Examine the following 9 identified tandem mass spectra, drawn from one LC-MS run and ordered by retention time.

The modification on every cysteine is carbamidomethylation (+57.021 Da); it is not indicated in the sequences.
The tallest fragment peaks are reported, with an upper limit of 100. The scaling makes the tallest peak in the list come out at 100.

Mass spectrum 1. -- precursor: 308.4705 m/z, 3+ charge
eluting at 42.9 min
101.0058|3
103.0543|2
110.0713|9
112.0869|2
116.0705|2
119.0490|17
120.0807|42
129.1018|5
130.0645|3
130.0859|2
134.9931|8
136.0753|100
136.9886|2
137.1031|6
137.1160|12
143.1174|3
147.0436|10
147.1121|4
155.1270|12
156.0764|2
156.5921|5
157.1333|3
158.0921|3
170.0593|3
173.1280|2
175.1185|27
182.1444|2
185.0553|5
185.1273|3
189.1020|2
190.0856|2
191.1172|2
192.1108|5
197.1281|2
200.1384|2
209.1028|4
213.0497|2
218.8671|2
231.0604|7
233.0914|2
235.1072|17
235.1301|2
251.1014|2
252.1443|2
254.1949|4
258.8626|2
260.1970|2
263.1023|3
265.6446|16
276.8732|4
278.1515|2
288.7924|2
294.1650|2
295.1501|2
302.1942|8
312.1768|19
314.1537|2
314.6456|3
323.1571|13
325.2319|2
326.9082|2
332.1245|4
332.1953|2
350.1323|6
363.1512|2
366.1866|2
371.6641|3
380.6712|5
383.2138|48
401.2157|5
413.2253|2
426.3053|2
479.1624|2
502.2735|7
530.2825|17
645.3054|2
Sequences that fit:
  YDN(deam)FAHR (almost certain, 99%)
PTMs: deamidation on N3
Bond coverage: 6 of 6
Identified fragments: 110.0713 -> imm. H, 112.0869 -> imm. R-NH3, 120.0807 -> imm. F, 136.0753 -> imm. Y, 156.5921 -> y2^2, 158.0921 -> y1-NH3, 175.1185 -> y1, 192.1108 -> y3^2, 209.1028 -> internal-AH, 231.0604 -> internal-DN(deam), 235.1072 -> internal-N(deam)F-CO, 251.1014 -> a2, 263.1023 -> internal-N(deam)F, 265.6446 -> y4^2, 294.1650 -> y2-H2O, 295.1501 -> y2-NH3, 312.1768 -> y2, 314.6456 -> y5-NH3^2, 323.1571 -> y5^2, 366.1866 -> y3-NH3, 371.6641 -> y6-H2O^2, 380.6712 -> y6^2, 383.2138 -> y3, 530.2825 -> y4, 645.3054 -> y5

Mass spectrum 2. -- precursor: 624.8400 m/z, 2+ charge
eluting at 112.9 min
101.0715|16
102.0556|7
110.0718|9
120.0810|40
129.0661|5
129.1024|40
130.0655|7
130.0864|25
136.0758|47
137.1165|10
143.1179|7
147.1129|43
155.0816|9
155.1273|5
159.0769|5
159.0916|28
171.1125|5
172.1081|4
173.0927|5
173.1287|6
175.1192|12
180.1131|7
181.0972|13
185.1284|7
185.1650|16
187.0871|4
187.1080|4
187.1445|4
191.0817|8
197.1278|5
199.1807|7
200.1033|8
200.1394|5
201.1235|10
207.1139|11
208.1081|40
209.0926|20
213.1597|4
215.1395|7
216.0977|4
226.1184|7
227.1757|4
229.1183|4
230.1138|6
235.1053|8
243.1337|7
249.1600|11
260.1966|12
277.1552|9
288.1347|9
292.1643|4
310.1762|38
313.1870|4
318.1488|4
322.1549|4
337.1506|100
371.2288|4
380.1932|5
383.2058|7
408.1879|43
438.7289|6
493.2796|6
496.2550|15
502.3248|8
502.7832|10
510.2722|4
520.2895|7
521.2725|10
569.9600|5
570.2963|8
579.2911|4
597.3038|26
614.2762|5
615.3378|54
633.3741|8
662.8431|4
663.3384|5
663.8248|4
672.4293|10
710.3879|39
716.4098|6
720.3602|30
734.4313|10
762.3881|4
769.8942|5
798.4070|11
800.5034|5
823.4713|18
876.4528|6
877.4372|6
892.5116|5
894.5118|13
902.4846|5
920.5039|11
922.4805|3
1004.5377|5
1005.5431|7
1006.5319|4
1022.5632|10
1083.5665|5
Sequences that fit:
  QPQAIITWYK selected as M+1 (highly likely, 90%)
PTMs: none
Bond coverage: 8 of 9
Identified fragments: 101.0715 -> a1, 129.1024 -> y1-H2O, 130.0864 -> y1-NH3, 136.0758 -> imm. Y, 147.1129 -> y1, 159.0916 -> imm. W, 172.1081 -> internal-QA-CO, 185.1284 -> internal-AI, 187.1445 -> internal-IT-CO, 197.1278 -> internal-IT-H2O, 199.1807 -> internal-II-CO, 200.1033 -> internal-QA, 208.1081 -> b2-H2O, 209.0926 -> b2-NH3, 215.1395 -> internal-IT, 226.1184 -> b2, 227.1757 -> internal-II, 288.1347 -> internal-TW, 292.1643 -> y2-H2O, 310.1762 -> y2, 313.1870 -> internal-QAI, 337.1506 -> b3-NH3, 408.1879 -> b4-NH3, 496.2550 -> y3, 502.7832 -> y8-H2O^2, 520.2895 -> b5-H2O, 521.2725 -> b5-NH3, 579.2911 -> y4-H2O, 597.3038 -> y4, 615.3378 -> precursor-H2O^2, 633.3741 -> b6-H2O, 710.3879 -> y5, 823.4713 -> y6, 894.5118 -> y7, 920.5039 -> b8-H2O, 1005.5431 -> y8-NH3, 1022.5632 -> y8, 1083.5665 -> b9-H2O

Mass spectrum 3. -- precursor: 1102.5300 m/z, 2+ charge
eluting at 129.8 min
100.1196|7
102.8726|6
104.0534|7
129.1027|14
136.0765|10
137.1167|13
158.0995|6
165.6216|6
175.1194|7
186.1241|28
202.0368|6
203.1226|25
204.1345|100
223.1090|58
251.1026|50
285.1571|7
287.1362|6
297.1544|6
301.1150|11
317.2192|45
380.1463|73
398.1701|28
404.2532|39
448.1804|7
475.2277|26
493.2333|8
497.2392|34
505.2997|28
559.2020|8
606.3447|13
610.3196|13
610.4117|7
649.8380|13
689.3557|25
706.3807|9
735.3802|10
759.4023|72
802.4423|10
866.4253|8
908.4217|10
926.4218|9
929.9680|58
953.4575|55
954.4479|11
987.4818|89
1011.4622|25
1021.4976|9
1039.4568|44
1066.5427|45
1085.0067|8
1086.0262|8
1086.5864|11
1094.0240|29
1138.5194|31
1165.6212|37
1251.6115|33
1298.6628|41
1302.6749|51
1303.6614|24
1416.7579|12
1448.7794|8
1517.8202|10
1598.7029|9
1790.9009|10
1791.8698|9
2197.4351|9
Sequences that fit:
  MVN(deam)GQEELHVISMETTSIGK (almost certain, 98%)
PTMs: deamidation on N3
Bond coverage: 13 of 19
Identified fragments: 104.0534 -> imm. M, 129.1027 -> y1-H2O, 186.1241 -> y2-H2O, 203.1226 -> a2, 204.1345 -> y2, 301.1150 -> internal-N(deam)GQ, 317.2192 -> y3, 404.2532 -> y4, 505.2997 -> y5, 606.3447 -> y6, 735.3802 -> y7, 866.4253 -> y8, 929.9680 -> y17^2, 953.4575 -> y9, 987.4818 -> y18^2, 1011.4622 -> a9, 1039.4568 -> b9, 1066.5427 -> y10, 1094.0240 -> precursor-NH3^2, 1138.5194 -> b10, 1165.6212 -> y11, 1251.6115 -> b11, 1302.6749 -> y12, 1598.7029 -> b14

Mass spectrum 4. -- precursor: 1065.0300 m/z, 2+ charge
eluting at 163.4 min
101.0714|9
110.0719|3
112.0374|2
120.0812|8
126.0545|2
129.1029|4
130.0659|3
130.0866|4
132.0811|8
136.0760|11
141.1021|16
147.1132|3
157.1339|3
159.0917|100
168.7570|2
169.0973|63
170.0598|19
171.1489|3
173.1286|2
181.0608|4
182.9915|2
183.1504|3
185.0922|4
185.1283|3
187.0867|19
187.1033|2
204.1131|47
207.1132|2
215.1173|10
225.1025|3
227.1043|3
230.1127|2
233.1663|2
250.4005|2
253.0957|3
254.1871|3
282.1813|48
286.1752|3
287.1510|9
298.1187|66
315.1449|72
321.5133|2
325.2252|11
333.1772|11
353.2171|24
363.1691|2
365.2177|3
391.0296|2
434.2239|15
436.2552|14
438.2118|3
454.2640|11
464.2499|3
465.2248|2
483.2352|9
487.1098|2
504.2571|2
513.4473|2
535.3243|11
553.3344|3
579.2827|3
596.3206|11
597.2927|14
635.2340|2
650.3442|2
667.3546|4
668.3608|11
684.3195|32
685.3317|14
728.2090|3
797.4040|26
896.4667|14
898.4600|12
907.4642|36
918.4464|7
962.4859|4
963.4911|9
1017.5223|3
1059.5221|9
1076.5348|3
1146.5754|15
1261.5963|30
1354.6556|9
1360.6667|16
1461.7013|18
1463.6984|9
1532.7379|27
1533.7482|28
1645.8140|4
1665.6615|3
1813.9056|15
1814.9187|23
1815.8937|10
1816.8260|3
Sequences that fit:
  WQPAIATVDSYVISYTGEK selected as M+1 (highly likely, 90%)
PTMs: none
Bond coverage: 15 of 18
Identified fragments: 101.0714 -> imm. Q, 129.1029 -> y1-H2O, 130.0866 -> y1-NH3, 136.0760 -> imm. Y, 141.1021 -> internal-PA-CO, 147.1132 -> y1, 157.1339 -> internal-AI-CO, 159.0917 -> imm. W, 169.0973 -> internal-PA, 185.1283 -> internal-AI, 282.1813 -> internal-PAI, 286.1752 -> internal-IAT, 287.1510 -> a2, 298.1187 -> b2-NH3, 315.1449 -> b2, 333.1772 -> y3, 353.2171 -> internal-PAIA, 434.2239 -> y4, 454.2640 -> internal-PAIAT, 465.2248 -> b4-H2O, 483.2352 -> b4, 553.3344 -> internal-PAIATV, 579.2827 -> b5-NH3, 596.3206 -> b5, 597.2927 -> y5, 667.3546 -> b6, 668.3608 -> b6 M+1, 684.3195 -> y6, 797.4040 -> y7, 896.4667 -> y8, 898.4600 -> y17-H2O^2, 907.4642 -> y17^2, 962.4859 -> y18-H2O^2, 1059.5221 -> y9, 1146.5754 -> y10, 1261.5963 -> y11, 1360.6667 -> y12, 1461.7013 -> y13, 1532.7379 -> y14, 1533.7482 -> y14 M+1, 1645.8140 -> y15, 1813.9056 -> y17, 1814.9187 -> y17 M+1

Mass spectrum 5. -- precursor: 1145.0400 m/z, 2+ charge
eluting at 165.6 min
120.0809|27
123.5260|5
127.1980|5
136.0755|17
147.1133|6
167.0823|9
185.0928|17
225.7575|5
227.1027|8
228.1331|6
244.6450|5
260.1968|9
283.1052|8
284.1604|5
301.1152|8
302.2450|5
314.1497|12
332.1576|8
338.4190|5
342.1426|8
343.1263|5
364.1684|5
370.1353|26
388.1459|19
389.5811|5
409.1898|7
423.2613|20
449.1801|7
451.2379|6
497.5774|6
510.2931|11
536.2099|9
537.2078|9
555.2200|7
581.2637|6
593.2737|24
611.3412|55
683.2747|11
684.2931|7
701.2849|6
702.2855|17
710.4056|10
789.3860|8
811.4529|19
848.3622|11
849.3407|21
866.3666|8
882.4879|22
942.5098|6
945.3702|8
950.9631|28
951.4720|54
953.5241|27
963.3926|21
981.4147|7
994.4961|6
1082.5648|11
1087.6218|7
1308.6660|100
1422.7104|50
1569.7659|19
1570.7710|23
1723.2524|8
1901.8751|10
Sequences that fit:
  EGNSPSFFNPEEAATVTSYLK selected as M+1 (highly likely, 90%)
PTMs: none
Bond coverage: 15 of 20
Identified fragments: 120.0809 -> imm. F, 136.0755 -> imm. Y, 147.1133 -> y1, 167.0823 -> internal-SP-H2O, 185.0928 -> internal-SP, 227.1027 -> internal-PE, 260.1968 -> y2, 283.1052 -> b3-H2O, 301.1152 -> b3, 314.1497 -> internal-PSF-H2O, 332.1576 -> internal-PSF, 370.1353 -> b4-H2O, 388.1459 -> b4, 409.1898 -> internal-FFN, 423.2613 -> y3, 510.2931 -> y4, 593.2737 -> internal-PSFFN, 611.3412 -> y5, 701.2849 -> b7-H2O, 702.2855 -> b7-NH3, 710.4056 -> y6, 811.4529 -> y7, 848.3622 -> b8-H2O, 849.3407 -> b8-NH3, 866.3666 -> b8, 882.4879 -> y8, 950.9631 -> y17^2, 951.4720 -> y17^2 M+1, 953.5241 -> y9, 963.3926 -> b9-NH3, 994.4961 -> y18^2, 1082.5648 -> y10, 1308.6660 -> y12, 1422.7104 -> y13, 1569.7659 -> y14, 1570.7710 -> y14 M+1

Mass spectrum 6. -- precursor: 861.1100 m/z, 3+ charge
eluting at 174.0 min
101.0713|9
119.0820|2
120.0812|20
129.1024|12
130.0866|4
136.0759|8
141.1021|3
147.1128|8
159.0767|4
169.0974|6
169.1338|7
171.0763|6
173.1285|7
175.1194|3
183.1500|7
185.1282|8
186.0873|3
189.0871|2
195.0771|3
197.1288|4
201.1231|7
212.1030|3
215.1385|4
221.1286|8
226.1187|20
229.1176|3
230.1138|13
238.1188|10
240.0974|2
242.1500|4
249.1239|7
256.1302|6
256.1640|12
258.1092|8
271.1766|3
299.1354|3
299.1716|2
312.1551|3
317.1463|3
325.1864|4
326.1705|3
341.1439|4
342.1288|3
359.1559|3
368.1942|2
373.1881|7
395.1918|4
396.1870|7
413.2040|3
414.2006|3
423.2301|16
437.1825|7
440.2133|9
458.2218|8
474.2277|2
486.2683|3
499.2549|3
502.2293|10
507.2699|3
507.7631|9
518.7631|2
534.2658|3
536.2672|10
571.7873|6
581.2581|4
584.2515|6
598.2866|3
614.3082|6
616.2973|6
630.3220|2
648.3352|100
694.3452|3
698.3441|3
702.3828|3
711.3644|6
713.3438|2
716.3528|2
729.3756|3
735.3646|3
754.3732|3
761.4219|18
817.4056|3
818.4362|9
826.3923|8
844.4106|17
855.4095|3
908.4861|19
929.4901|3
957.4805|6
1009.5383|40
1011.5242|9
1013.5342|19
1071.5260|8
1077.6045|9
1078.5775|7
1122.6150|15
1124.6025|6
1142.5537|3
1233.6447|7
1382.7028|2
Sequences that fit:
  QETVGTLDLGGASTQITFLPQFEK selected as M+1 (highly likely, 85%)
PTMs: none
Bond coverage: 16 of 23
Identified fragments: 101.0713 -> a1, 120.0812 -> imm. F, 129.1024 -> y1-H2O, 130.0866 -> y1-NH3, 147.1128 -> y1, 159.0767 -> internal-GT, 171.0763 -> internal-ST-H2O, 173.1285 -> internal-TV-CO, 186.0873 -> internal-GGA, 189.0871 -> internal-ST, 197.1288 -> internal-TL-H2O, 201.1231 -> internal-TV, 215.1385 -> internal-TL, 221.1286 -> internal-TF-CO, 226.1187 -> internal-PQ, 229.1176 -> internal-LD, 230.1138 -> a2, 240.0974 -> b2-H2O, 242.1500 -> internal-QI, 249.1239 -> internal-TF, 258.1092 -> b2, 299.1354 -> internal-STQ-H2O, 299.1716 -> internal-LGGA, 317.1463 -> internal-STQ, 341.1439 -> b3-H2O, 342.1288 -> b3-NH3, 359.1559 -> b3, 373.1881 -> internal-PQF, 423.2301 -> y3, 440.2133 -> b4-H2O, 458.2218 -> b4, 486.2683 -> internal-FLPQ, 502.2293 -> internal-PQFE, 534.2658 -> y4-NH3, 598.2866 -> b6-H2O, 616.2973 -> b6, 630.3220 -> y5-H2O, 648.3352 -> y5, 711.3644 -> b7-H2O, 729.3756 -> b7, 761.4219 -> y6, 826.3923 -> b8-H2O, 844.4106 -> b8, 908.4861 -> y7, 929.4901 -> a9, 957.4805 -> b9, 1009.5383 -> y8, 1071.5260 -> b11, 1122.6150 -> y9, 1142.5537 -> b12, 1233.6447 -> y10-NH3

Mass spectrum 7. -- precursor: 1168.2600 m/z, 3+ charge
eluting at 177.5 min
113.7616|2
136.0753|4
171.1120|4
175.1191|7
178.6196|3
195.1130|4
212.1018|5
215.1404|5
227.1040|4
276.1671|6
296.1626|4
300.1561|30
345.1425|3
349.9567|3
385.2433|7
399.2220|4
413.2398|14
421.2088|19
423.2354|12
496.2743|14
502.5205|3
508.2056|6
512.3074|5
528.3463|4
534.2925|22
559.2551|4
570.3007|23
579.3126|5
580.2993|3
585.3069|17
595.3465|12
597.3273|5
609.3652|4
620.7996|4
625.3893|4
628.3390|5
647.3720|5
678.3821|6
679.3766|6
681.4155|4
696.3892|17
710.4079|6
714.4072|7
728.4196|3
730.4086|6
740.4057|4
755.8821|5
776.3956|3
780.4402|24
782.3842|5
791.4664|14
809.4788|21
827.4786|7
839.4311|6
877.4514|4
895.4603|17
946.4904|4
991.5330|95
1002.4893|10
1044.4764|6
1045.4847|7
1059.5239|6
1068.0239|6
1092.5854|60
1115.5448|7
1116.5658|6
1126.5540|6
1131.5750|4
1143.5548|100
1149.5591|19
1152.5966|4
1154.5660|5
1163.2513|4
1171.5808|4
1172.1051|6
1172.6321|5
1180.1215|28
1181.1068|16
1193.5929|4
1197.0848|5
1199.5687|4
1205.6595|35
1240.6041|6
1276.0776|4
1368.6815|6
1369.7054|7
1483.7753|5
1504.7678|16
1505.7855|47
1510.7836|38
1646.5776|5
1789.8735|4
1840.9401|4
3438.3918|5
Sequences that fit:
  VNSQRPFNAEPPPELLTEN(deam)YITPNPIFFTR (almost certain, 98%)
PTMs: deamidation on N19
Bond coverage: 15 of 29
Identified fragments: 136.0753 -> imm. Y, 175.1191 -> y1, 195.1130 -> internal-PP, 212.1018 -> internal-PN, 215.1404 -> internal-LT, 227.1040 -> internal-EP, 276.1671 -> y2, 421.2088 -> internal-EPPP, 423.2354 -> y3, 496.2743 -> y8^2, 534.2925 -> internal-PPPEL, 559.2551 -> internal-PFNAE, 570.3007 -> y4, 585.3069 -> b5, 620.7996 -> b11^2, 647.3720 -> internal-PPPELL, 780.4402 -> y6, 782.3842 -> b14^2, 877.4514 -> y7-NH3, 895.4603 -> b16^2, 991.5330 -> y8, 1059.5239 -> b19-NH3^2, 1068.0239 -> b19^2, 1092.5854 -> y9, 1143.5548 -> b10, 1149.5591 -> b20^2, 1172.1051 -> y20-NH3^2, 1197.0848 -> b21-H2O^2, 1205.6595 -> y10, 1240.6041 -> b11, 1483.7753 -> y12

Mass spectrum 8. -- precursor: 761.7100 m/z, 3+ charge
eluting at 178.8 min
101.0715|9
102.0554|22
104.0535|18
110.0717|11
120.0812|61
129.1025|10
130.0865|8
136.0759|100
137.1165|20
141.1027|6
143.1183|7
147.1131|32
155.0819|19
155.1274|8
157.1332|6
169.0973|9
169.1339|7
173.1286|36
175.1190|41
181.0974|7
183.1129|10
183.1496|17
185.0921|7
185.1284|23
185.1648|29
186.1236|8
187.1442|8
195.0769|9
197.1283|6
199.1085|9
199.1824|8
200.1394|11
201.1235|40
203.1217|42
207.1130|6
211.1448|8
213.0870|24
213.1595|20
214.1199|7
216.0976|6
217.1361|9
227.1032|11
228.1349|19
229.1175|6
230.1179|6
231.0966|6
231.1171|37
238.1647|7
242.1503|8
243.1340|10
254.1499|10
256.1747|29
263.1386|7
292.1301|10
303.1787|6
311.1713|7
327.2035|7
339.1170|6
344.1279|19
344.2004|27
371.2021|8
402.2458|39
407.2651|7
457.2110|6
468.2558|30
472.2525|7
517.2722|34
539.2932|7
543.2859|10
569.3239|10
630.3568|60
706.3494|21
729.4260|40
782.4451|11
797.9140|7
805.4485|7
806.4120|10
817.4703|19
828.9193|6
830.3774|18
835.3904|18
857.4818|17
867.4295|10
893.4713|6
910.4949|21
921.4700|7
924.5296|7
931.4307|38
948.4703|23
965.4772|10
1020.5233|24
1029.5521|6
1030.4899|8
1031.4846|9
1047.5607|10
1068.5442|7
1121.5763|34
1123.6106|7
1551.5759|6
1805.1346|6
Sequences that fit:
  ETMLSDGLN(deam)SLTYQVLDVQR (highly likely, 90%)
PTMs: deamidation on N9
Bond coverage: 8 of 19
Identified fragments: 101.0715 -> imm. Q, 102.0554 -> a1, 104.0535 -> imm. M, 136.0759 -> imm. Y, 175.1190 -> y1, 213.0870 -> b2-H2O, 231.0966 -> b2, 303.1787 -> y2, 344.1279 -> b3-H2O, 402.2458 -> y3, 457.2110 -> b4-H2O, 517.2722 -> y4, 630.3568 -> y5, 729.4260 -> y6, 857.4818 -> y7, 1068.5442 -> y19-H2O^2

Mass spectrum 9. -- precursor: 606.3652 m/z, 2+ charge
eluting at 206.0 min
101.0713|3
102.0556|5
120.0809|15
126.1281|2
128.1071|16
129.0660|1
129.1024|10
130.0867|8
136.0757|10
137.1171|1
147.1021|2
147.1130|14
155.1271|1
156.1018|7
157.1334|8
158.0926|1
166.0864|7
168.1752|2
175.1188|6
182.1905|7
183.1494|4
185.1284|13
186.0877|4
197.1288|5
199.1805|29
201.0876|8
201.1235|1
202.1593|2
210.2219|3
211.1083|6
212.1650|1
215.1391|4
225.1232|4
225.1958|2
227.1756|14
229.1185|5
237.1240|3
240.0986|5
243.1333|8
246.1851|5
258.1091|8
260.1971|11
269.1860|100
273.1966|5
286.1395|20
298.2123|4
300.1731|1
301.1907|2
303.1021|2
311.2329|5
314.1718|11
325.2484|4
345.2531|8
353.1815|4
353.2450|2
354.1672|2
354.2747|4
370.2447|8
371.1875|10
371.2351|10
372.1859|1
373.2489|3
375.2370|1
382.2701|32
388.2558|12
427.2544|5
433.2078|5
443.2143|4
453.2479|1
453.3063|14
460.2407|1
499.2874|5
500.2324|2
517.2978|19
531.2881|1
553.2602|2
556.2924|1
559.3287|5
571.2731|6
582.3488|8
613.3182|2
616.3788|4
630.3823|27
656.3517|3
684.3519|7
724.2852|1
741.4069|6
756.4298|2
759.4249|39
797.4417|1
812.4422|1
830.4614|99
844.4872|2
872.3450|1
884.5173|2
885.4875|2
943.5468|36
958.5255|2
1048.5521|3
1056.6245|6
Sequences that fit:
  (ac)-ILLAELEQLK (almost certain, 99%)
PTMs: acetylation on the N-terminus
Bond coverage: 9 of 9
Identified fragments: 101.0713 -> imm. Q, 102.0556 -> imm. E, 128.1071 -> a1, 129.1024 -> y1-H2O, 130.0867 -> y1-NH3, 147.1130 -> y1, 156.1018 -> b1, 157.1334 -> internal-LA-CO, 185.1284 -> internal-LA, 199.1805 -> internal-LL-CO, 201.0876 -> internal-AE, 215.1391 -> internal-EL-CO, 225.1232 -> internal-EL-H2O, 227.1756 -> internal-LL, 240.0986 -> internal-EQ-H2O, 243.1333 -> internal-EL, 258.1091 -> internal-EQ, 260.1971 -> y2, 269.1860 -> b2, 298.2123 -> internal-LLA, 314.1718 -> internal-LAE, 354.2747 -> a3, 370.2447 -> y3-H2O, 382.2701 -> b3, 388.2558 -> y3, 427.2544 -> internal-LLAE, 443.2143 -> internal-AELE, 453.3063 -> b4, 499.2874 -> y4-H2O, 500.2324 -> internal-ELEQ, 517.2978 -> y4, 582.3488 -> b5, 630.3823 -> y5, 741.4069 -> y6-H2O, 759.4249 -> y6, 830.4614 -> y7, 943.5468 -> y8, 1056.6245 -> y9

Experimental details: Organism of origin: Homo sapiens. The sample: material: prostate tissue, FFPE radical prostatectomy; method: Super-SILAC spike-in standard, Q Exactive; extract: whole cell protein extract, FASP digest, SAX fractionation. The protease used was trypsin. Precursor fragmentation: HCD.